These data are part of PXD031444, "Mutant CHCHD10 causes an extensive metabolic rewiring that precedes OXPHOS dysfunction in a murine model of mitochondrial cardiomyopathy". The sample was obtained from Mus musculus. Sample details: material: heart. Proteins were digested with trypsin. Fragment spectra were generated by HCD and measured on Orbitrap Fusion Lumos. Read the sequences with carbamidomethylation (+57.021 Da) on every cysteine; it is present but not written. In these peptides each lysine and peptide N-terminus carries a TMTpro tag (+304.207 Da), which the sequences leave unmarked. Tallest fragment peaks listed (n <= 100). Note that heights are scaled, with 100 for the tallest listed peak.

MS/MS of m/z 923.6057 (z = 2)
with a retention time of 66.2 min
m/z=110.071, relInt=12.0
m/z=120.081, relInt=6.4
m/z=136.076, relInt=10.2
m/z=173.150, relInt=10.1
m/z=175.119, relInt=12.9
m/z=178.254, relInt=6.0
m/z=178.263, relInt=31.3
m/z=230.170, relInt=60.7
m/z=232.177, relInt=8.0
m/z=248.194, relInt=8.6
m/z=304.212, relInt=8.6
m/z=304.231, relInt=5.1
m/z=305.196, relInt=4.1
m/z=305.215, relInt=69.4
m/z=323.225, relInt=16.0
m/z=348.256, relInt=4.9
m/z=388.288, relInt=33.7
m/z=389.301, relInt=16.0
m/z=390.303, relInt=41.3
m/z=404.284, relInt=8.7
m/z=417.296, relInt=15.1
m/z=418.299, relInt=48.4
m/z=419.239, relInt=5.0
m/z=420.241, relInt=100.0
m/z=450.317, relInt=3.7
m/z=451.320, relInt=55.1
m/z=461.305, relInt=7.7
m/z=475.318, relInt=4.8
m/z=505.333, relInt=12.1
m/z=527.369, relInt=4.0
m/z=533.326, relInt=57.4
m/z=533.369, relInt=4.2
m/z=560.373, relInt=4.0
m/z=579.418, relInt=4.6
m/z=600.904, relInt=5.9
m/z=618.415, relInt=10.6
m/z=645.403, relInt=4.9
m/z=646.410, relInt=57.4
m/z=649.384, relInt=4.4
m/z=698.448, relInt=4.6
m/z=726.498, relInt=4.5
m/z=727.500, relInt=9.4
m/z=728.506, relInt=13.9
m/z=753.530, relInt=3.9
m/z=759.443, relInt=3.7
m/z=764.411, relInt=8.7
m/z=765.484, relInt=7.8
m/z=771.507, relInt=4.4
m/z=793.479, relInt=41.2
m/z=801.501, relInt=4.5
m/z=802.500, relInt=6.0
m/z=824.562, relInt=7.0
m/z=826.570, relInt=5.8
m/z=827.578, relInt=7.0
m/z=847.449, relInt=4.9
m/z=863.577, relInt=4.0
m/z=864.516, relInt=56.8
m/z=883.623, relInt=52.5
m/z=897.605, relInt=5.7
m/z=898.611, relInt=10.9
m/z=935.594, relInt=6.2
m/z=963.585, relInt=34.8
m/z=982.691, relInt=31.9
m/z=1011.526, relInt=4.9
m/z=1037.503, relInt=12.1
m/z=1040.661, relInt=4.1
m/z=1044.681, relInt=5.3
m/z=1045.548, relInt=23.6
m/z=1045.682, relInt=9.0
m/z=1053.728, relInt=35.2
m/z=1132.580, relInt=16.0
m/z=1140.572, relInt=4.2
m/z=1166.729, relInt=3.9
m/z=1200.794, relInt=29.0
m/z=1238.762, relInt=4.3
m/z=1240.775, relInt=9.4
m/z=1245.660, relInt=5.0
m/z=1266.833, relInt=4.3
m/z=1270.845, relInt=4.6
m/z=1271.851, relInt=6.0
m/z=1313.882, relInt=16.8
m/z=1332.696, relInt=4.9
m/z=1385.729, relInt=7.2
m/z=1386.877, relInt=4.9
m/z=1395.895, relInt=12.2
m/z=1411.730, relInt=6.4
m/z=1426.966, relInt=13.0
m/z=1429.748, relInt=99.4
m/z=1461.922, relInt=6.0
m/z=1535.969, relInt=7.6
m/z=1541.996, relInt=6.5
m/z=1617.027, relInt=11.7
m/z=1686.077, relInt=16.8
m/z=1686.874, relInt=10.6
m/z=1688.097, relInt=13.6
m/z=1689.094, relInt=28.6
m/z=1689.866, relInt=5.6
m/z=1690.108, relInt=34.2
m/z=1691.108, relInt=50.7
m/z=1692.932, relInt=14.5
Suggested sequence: DIIFAVKK
Estimated probability: 99%
Modifications: only the fixed ones
Molecular formula: C69[13C]21H151N13[15N]6O20
Calculated mass: 1845.1909 Da
Precursor mass error: +3.2 ppm
Backbone bonds with an ion: 7 of 7
Protein match: Pyruvate dehydrogenase E1 component subunit beta, mitochondrial (Pdhb, Q9D051)
Marked peaks:
120.08  immonium F
305.22  tag ion
420.24  b1
451.32  y1
505.33  a2
527.37  y4^2
533.33  b2
600.90  y5^2
618.42  a3
646.41  b3
698.45  b7^2
765.48  a4
793.48  b4
864.52  b5
883.62  y2
935.59  a6
963.59  b6
982.69  y3
1053.73  y4
1200.79  y5
1313.88  y6
1395.90  b7
1426.97  y7